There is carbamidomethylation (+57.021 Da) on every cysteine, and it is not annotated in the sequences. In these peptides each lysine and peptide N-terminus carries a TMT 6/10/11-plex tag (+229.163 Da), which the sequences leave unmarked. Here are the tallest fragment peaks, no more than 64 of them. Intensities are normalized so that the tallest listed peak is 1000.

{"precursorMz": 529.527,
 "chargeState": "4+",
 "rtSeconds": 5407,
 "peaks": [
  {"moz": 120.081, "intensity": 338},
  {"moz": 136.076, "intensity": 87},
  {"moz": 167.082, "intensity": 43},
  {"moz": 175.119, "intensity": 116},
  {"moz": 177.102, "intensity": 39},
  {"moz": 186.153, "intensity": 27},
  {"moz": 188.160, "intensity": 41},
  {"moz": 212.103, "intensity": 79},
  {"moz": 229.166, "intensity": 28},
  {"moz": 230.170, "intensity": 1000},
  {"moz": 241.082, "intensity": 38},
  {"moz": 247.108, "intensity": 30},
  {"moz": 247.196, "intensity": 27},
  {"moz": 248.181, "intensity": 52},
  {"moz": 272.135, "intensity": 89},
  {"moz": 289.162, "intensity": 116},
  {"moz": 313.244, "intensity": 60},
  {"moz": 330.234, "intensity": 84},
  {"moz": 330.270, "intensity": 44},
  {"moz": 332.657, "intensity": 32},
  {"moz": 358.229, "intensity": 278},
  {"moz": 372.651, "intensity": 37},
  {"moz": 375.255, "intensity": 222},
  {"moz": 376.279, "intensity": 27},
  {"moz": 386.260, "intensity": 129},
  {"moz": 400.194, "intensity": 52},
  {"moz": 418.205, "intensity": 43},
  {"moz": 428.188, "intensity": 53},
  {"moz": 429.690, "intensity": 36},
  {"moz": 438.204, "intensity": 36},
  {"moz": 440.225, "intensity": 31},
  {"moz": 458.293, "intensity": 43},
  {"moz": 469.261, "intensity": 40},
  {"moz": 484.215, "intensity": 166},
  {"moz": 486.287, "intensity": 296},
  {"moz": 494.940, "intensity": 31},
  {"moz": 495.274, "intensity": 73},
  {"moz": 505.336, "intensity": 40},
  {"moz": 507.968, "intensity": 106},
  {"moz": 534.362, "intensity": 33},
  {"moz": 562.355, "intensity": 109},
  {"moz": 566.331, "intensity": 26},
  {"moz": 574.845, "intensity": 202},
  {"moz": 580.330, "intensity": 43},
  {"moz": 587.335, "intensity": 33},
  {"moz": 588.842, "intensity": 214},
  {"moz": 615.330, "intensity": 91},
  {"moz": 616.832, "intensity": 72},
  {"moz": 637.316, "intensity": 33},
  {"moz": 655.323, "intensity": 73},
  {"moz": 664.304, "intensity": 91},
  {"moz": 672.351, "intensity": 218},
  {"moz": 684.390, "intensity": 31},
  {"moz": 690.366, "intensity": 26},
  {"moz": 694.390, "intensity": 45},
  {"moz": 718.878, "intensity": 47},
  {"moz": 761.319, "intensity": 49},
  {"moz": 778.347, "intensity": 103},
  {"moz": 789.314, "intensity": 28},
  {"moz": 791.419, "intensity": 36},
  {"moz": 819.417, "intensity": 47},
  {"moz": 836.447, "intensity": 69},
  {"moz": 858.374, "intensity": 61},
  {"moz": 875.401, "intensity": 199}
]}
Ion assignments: 175.119 y1, 289.162 y2, 418.205 y3, 358.229 b1, 486.287 b2, 615.330 b3, 672.351 b4, 819.417 b5, 588.842 b6^2, 694.390 b8^2, 272.135 y2-NH3, 400.194 y3-H2O, 664.304 y5-CH4SO, 778.347 y6-CH4SO, 875.401 y7-CH4SO, 469.261 b2-NH3, 655.323 b4-NH3, 580.330 b6-NH3^2, 330.234 a1, 458.293 a2, 587.335 a3, 791.419 a5, 562.355 GFK internal, 120.081 immonium F, 136.076 immonium Y, 230.170 cleaved tag
Candidate sequences:
1. QQEGFKPNYM[Oxidation]ENR: 0.90
PTMs: oxidation on M10
Elemental formula: C86[13C]8H145N23[15N]2O28S
Calculated mass: 2114.0621 Da
Explained intensity: 64%
Bond coverage: 10 of 12
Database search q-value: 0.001
Neutral mass: 2114.079 Da
Order not shown by the fragments: P7-N8, Y9-M10

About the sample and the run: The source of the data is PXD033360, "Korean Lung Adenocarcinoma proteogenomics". Sampled organism(s): Homo sapiens. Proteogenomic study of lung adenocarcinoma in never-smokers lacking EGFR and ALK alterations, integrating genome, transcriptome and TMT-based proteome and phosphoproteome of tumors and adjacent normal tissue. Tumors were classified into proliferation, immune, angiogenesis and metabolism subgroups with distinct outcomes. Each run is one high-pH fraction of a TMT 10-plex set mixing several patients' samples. Sample details: material: lung tissue; clinical group: never-smoker lung adenocarcinoma without EGFR or ALK alteration; extract: tryptic peptides, high-pH reversed-phase fraction, global proteome; fraction: 18. Proteins were proteolysed with trypsin. Instrument: Q Exactive, HCD.